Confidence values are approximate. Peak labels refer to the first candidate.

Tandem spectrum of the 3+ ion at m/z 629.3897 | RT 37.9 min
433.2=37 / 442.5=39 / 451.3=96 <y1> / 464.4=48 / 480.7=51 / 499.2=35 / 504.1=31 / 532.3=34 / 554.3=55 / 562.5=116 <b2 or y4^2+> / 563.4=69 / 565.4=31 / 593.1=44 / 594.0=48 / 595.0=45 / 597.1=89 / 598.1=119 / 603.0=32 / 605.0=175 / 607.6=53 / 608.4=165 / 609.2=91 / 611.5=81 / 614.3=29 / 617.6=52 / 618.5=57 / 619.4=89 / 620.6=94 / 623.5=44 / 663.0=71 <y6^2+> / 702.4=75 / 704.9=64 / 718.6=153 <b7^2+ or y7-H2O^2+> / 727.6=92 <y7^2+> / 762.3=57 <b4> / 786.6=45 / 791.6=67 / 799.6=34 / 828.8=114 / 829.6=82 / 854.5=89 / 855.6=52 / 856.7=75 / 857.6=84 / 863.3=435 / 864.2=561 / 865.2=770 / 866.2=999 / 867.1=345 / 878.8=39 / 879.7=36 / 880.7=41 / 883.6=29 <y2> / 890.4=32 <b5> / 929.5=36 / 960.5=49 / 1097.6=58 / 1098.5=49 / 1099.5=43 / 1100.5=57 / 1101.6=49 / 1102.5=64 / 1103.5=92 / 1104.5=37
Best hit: (+304.21)-QEAEQLK(+304.21)K(+304.21) (0.95)
Modifications: a TMTpro tag on the N-terminus, a TMTpro tag on K7 and a TMTpro tag on K8; Elemental formula: C65[13C]21H147N15[15N]6O24; Bond coverage: 6 of 7; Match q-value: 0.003; Source protein: Guanine nucleotide-binding protein G(I)/G(S)/G(T) subunit beta-3 (GNB3, P16520); Position in protein: 9-16; Organism: Homo sapiens; Neutral mass: 1885.147 Da

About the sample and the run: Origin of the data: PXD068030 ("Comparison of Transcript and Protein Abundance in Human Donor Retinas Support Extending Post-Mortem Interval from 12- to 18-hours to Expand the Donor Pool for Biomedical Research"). This one is from Homo sapiens. Experimental condition: material: retina (macular punch inferior to fovea); mixed in multiplex: post-mortem interval 12 h and 18 h, 7 donors; fraction: high pH fraction 23% acetonitrile. Digestion of the proteins employed trypsin. Acquisition details: instrument Orbitrap Eclipse, fragmentation CID. Fragment masses are of low resolution, good to about 0.5 m/z.